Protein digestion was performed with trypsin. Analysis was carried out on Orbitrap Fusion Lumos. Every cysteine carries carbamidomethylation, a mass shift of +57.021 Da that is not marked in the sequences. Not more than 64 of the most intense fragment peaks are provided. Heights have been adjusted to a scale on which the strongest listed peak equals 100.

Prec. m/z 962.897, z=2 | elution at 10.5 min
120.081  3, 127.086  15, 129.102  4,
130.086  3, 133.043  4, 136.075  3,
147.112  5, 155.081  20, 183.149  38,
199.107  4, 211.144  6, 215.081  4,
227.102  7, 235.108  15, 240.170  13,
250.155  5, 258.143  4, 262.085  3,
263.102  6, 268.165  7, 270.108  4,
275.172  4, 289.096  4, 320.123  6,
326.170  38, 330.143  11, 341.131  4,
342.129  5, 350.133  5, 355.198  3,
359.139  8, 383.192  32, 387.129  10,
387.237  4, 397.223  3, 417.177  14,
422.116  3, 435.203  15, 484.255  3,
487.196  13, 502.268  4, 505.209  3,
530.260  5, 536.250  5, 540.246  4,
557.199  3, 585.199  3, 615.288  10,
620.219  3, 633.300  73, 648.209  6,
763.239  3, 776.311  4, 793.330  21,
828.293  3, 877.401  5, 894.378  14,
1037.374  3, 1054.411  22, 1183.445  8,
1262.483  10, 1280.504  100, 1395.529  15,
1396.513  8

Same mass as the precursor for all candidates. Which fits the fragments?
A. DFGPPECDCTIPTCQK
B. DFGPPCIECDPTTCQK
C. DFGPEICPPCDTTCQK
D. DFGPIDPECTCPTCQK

Best fit: D

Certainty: 99%
Fragment ions: {"imm F": 120.081, "int GP-CO": 127.086, "y1-H2O": 129.102, "y1-NH3": 130.086, "imm C(cam)": 133.043, "y1": 147.112, "int GP": 155.081, "int PI-CO": 183.149, "int PT": 199.107, "int PI": 211.144, "int PE": 227.102, "a2": 235.108, "y2-NH3": 258.143, "int CT": 262.085, "b2": 263.102, "int GPI": 268.165, "y2": 275.172, "int CQ": 289.096, "b3": 320.123, "int PID": 326.170, "int DPE": 342.129, "int TCP": 359.139, "int GPID": 383.192, "int PEC": 387.129, "b4": 417.177, "int CTC": 422.116, "y3": 435.203, "int PTCQ": 487.196, "a5": 502.268, "b5": 530.260, "y4": 536.250, "y5-H2O": 615.288, "y5": 633.300, "int PECTC": 648.209, "y6-NH3": 776.311, "y6": 793.330, "y7": 894.378, "y8-NH3": 1037.374, "y8": 1054.411, "y9": 1183.445, "y10-H2O": 1262.483, "y10": 1280.504, "y11": 1395.529}